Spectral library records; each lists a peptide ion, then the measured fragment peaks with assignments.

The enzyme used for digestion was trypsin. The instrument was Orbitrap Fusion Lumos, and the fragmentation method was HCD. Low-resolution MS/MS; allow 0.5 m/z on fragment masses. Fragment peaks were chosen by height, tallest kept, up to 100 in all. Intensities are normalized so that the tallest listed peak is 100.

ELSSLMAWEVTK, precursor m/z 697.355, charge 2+
157.04 10
158.97 10 imm(W)
173.11 9
175.12 13
177.11 20
183.23 10
185.08 14
197.13 20
201.14 50
215.10 94 a2
216.17 15
217.16 10
225.14 14 b2-H2O
227.13 11
229.09 10
234.17 10
243.17 26 b2
245.06 19
248.22 18 y2
270.17 15
288.20 10
312.17 25 b3-H2O
316.19 15
344.19 12
347.20 27 y3
363.20 22
371.26 10
381.22 29
383.20 8
387.25 16
389.18 9 a4
398.32 8
399.21 17 b4-H2O
401.14 12
437.25 8
445.30 8
455.18 8
466.24 11
473.30 11
476.27 27 y4
484.34 13
486.31 9
490.41 8
494.34 20
498.42 10
512.26 12 b5-H2O
516.23 8
518.21 15
530.58 14
531.44 21
571.29 10
574.24 8
583.47 8
587.17 8
590.30 8
601.43 10
604.97 28
617.22 12
628.34 38
634.30 9
635.51 16
640.55 8
643.39 10 b6-H2O
648.53 13
657.00 88
658.01 22
662.37 46 y5
679.46 14
680.51 14
714.34 10 b7-H2O
718.34 8
732.41 8 b7
733.42 100 y6
734.45 39 y6 iso1
736.46 16
775.41 36
776.50 11
777.39 8
805.50 8
832.41 8
834.49 11
835.50 16
864.48 97 y7
865.46 38 y7 iso1
922.54 25
964.53 14
977.53 29 y8
978.51 14 y8 iso1
979.52 10
1051.52 12
1060.58 16
1061.55 43
1062.55 16
1063.48 8
1064.59 28 y9
1065.63 13 y9 iso1
1151.62 86 y10
1152.60 47 y10 iso1
1166.56 35
1208.58 8
Chance of being right: 99%

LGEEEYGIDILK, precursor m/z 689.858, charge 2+
159.06 6
171.09 42 b2
187.08 24
191.11 10
200.99 6
213.12 14
219.10 7
231.17 6
235.09 16
241.08 13
259.10 19
260.22 32 y2
262.12 7
272.20 8 a3
286.21 13
298.12 7
300.14 28 b3
316.13 24
342.20 8
352.12 6
370.29 11
371.19 11
373.31 21 y3
383.29 7
393.14 9
399.28 14
400.19 9
401.15 6
409.29 7
411.29 16 b4-H2O or y7^2
417.25 6
429.31 16 b4
430.20 7
445.17 19
447.22 7
449.26 21
450.28 6
461.21 7
463.21 7
484.33 7
488.32 46 y4
489.31 10 y4 iso1
512.33 8
513.31 8
517.38 6
531.28 8
540.33 9 b5-H2O or y9^2
548.46 7
558.29 11 b5
559.25 10
560.35 10
562.32 15
572.24 7
576.12 7
577.21 13
579.35 9
590.04 7
601.40 16 y5
602.30 9
605.31 14
608.22 8
624.50 6
647.35 9
652.71 10
658.43 95 y6
659.43 28 y6 iso1
671.45 10
672.37 12
675.43 7
676.31 8
692.29 6
716.36 8
747.36 7
763.38 13
778.46 6 b7
802.46 8
803.40 7
804.43 16 y7-NH3
820.38 23
821.51 100 y7
822.47 33 y7 iso1
917.51 6
932.57 22 y8-H2O
933.45 18
950.55 51 y8
951.53 27 y8 iso1
1006.45 14 b9
1032.54 10
1047.62 6
1048.54 9
1061.58 12 y9-H2O
1079.58 53 y9
1080.56 27 y9 iso1
1145.58 11
1161.53 10
1208.60 19 y10
1209.72 11 y10 iso1
1248.70 6 y11-NH3
1265.66 69 y11
1266.65 53 y11 iso1
Chance of being right: 99%

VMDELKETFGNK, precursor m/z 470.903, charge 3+
155.17 40
156.15 4
199.13 3
203.17 45 a2
204.16 6
215.17 3
217.15 8
219.14 4
226.15 5
231.14 6 b2
242.15 5
243.18 5 y2-H2O
244.23 6 y2-NH3
245.13 20
246.15 3
247.11 12
248.10 2
261.22 5 y2
283.22 5
301.21 3 y3-NH3
318.27 12 y3
319.21 3
346.18 2 b3
348.20 2 y6^2
358.17 6
359.20 2
371.20 4
376.17 22
377.11 3
403.88 3
412.40 9 y7^2
438.36 2
452.28 3
453.28 2
460.13 3
461.23 4
462.36 3
465.29 11 y4
466.33 3 y4 iso1
486.29 2
489.25 4
506.31 3
515.54 4
524.49 22 y9-H2O^2
525.37 4
533.50 13 y9^2
534.37 3
566.37 17 y5
567.37 6 y5 iso1
573.40 4
582.08 13 y10-H2O^2
582.99 8
591.02 96 y10^2
591.92 16
597.33 3
598.43 2
615.39 4
616.48 3
617.55 2
647.57 12 y11-H2O^2
648.42 5
650.39 2
656.62 100 y11^2
657.39 22
658.25 4
660.35 3
677.37 8 y6-H2O
678.33 6
695.42 37 y6
696.37 15 y6 iso1
697.35 4
699.34 2
700.39 2
716.40 4 b6
746.44 5
791.45 2
805.50 3
806.48 6
807.45 2
823.50 35 y7
824.45 18 y7 iso1
825.43 5
847.44 3
902.53 2
919.47 4
920.51 4
936.58 16 y8
937.53 10 y8 iso1
938.53 3
994.52 2
1034.49 3
1035.52 4
1048.54 2
1065.63 6 y9
1066.61 4 y9 iso1
1165.61 2
1166.60 2
1180.65 7 y10
1181.60 4 y10 iso1
1182.60 2
Chance of being right: 99%

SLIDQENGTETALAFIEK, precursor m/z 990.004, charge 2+
173.13 36 a2
201.04 96 b2
243.12 22
244.14 41
258.01 41
276.17 48 y2
286.14 20 a3
332.21 37
341.18 22
357.12 40
370.31 21
385.14 29
389.15 51 y3
403.15 20
411.12 42
429.22 38 b4
440.20 21
444.19 25
457.17 22
471.10 27
474.23 33
484.29 22
486.31 23
504.24 29
511.21 20 y9^2
517.33 23
527.20 38
528.07 20
533.11 28
536.39 81 y4
537.35 28 y4 iso1
539.27 20 b5-H2O
541.17 20
550.37 32
556.05 24
557.29 36 b5
564.21 25
582.54 21
583.35 25
596.44 33
607.33 71 y5
608.39 21 y5 iso1
609.21 33
613.22 25
620.47 21
624.26 25
627.81 44
628.64 22
634.19 21
642.45 28
644.44 20
652.30 20
657.25 20
669.28 22 b6-NH3
686.36 40 b6
687.32 29
720.45 37 y6
727.24 24
729.29 32
741.46 41
747.03 37
766.85 35
791.66 53 y7
827.37 23
844.38 23
845.17 24
850.71 24
856.35 23
869.37 23
886.66 23
892.52 100 y8
905.33 21
909.56 34
911.33 22
928.43 30
940.76 23
947.51 21
951.09 24
954.47 40
968.54 22
971.54 32
972.53 59
1021.55 40 y9
1022.43 24 y9 iso1
1052.29 24
1113.58 26
1122.62 56 y10
1179.70 56 y11
1276.66 35
1288.53 20
1293.63 78 y12
1294.66 53 y12 iso1
1422.80 67 y13
1423.66 47 y13 iso1
1534.58 25
1550.80 34 y14
1603.72 47
1648.81 41
1665.80 46 y15
1666.83 28 y15 iso1
Chance of being right: 99%

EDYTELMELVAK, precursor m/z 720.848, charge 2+
173.00 8
181.14 9
187.20 10
199.08 11
200.08 11
201.07 16
203.15 8
217.11 15 a2
218.24 36 y2
227.12 29 b2-H2O
231.15 15
232.05 8
237.13 18
245.13 63 b2
251.14 8
261.03 10
265.04 11
275.71 8
299.14 9
314.25 18
317.16 22 y3
342.11 8
344.10 16
348.82 14
362.13 9
365.20 8
374.20 41
376.10 8
380.09 12 a3
390.14 32 b3-H2O
400.27 12
408.18 16 b3
430.31 39 y4
431.30 15 y4 iso1
440.24 9
442.18 11
446.82 9
455.20 22
459.24 12
464.32 10
473.17 79
474.09 25
475.09 10
481.22 17 a4
485.25 13
487.22 11
491.13 50 b4-H2O
492.31 11 b4-H2O iso1
503.30 21
506.57 10
507.40 22
509.02 10
519.56 8
520.40 12
523.29 11
544.28 10
559.47 58 y5
560.47 11 y5 iso1
570.29 8
574.12 18
584.27 14
588.54 10
589.75 21
590.41 11
591.27 9
602.24 23
603.06 12
604.45 13
620.19 18 b5-H2O
621.25 9 b5-H2O iso1
657.42 14
668.29 8
685.32 9
687.38 9
690.40 85 y6
691.40 28 y6 iso1
699.48 11
702.49 16
715.43 13
717.45 22
733.57 16
740.61 8
803.55 100 y7
804.46 22 y7 iso1
872.42 8
901.56 11
914.62 10
915.46 10
932.53 75 y8
933.53 28 y8 iso1
1012.51 9
1013.55 24
1023.49 8
1033.56 75 y9
1034.65 30 y9 iso1
1043.81 9
1122.68 11
1147.43 8
1196.70 27 y10
1197.49 15
Chance of being right: 99%

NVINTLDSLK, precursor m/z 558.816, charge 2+
169.16 10
183.08 4
185.19 8
186.17 79 a2
187.14 8
201.17 6
213.33 5
214.13 31 b2
215.07 6
216.09 4
228.13 3
229.13 5
231.10 3
249.18 5
258.13 4
260.08 4
277.14 4
298.14 3
300.17 3
317.20 3
327.21 8 b3
347.28 9 y3
356.24 3
357.22 3
371.30 4
387.30 4
388.24 6
411.32 6
412.28 4
413.40 4
416.39 5
427.18 3
428.39 3
429.30 3
442.38 4
443.46 4
444.21 6
445.28 6
456.45 4
457.41 3
459.15 3
462.32 8 y4
499.28 3
507.05 3
512.41 3
513.20 4
515.40 4
532.39 9
540.36 3
541.42 9
542.43 4
549.95 5
575.38 9 y5
599.24 3
615.37 3
626.34 4
627.34 5
635.36 4
636.43 4
644.32 3
645.38 4
646.42 3
647.38 9
648.43 3
676.43 15 y6
677.42 4 y6 iso1
688.38 4
711.52 14
712.46 6
719.39 3
730.37 4
731.37 3
744.38 3
748.45 3
755.52 4
757.54 3
761.40 13
762.30 4
772.46 3 y7-H2O
773.41 7 y7-NH3
774.40 8
790.48 49 y7
791.43 20 y7 iso1
801.46 5
831.33 5
832.40 3
842.56 7
845.55 3
885.63 7
886.50 11 y8-NH3
887.55 3 y8-NH3 iso1
889.51 4
903.61 100 y8
904.52 47 y8 iso1
916.54 4
931.52 4
1003.50 8
1004.41 5
1012.66 18
1013.61 9
Chance of being right: 99%